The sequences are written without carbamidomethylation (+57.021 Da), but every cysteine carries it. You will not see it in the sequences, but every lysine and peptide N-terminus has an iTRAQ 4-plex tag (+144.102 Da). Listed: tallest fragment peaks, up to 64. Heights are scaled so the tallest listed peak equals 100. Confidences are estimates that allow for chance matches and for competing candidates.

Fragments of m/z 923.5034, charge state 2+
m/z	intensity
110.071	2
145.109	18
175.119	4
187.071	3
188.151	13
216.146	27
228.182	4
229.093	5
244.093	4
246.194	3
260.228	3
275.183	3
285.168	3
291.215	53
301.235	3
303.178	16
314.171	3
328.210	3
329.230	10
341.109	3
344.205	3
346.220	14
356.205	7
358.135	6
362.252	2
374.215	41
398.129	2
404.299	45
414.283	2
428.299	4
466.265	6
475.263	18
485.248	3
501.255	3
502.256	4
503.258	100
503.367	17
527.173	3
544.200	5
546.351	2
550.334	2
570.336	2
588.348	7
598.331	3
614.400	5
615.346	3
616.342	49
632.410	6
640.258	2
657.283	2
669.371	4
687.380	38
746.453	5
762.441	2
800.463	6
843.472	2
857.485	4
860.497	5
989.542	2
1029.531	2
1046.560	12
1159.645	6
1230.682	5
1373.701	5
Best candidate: ASAELALGENNEVLK - fairly confident
Chemical formula: C74[13C]6H136N20[15N]2O27
Matched intensity: 86%
Protein: Aspartate aminotransferase, mitochondrial (Got2, P05202)
Protein positions: 108-122
Measured neutral mass: 1844.992 Da
Stretches of unproven order: none
Assigned peaks:
- y1, 291.22
- y2, 404.30
- y3, 503.37
- y4, 632.41
- y5, 746.45
- y6, 860.50
- y7, 989.54
- y8, 1046.56
- y9, 1159.65
- y10, 1230.68
- b1, 216.15
- b2, 303.18
- b3, 374.22
- b4, 503.26
- b5, 616.34
- b6, 687.38
- b7, 800.46
- b8, 857.49
- y4-18, 614.40
- y6-17, 843.47
- y8-17, 1029.53
- b2-18, 285.17
- b3-18, 356.21
- b4-18, 485.25
- b5-18, 598.33
- b6-18, 669.37
- a1, 188.15
- a2, 275.18
- a3, 346.22
- a4, 475.26
- a5, 588.35
- int GE, 187.07
- int NN, 229.09
- int EN, 244.09
- int AEL, 314.17
- int ENN, 358.14
- cleaved tag, 145.11

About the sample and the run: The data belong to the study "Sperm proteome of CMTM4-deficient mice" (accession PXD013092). Taxonomy: Mus musculus. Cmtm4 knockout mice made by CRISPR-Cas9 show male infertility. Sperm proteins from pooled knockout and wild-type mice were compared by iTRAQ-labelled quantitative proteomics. Recorded for this sample: material: sperm; itraq mix: Cmtm4 knockout and wild type. Proteins were digested with trypsin. The instrument was Q Exactive.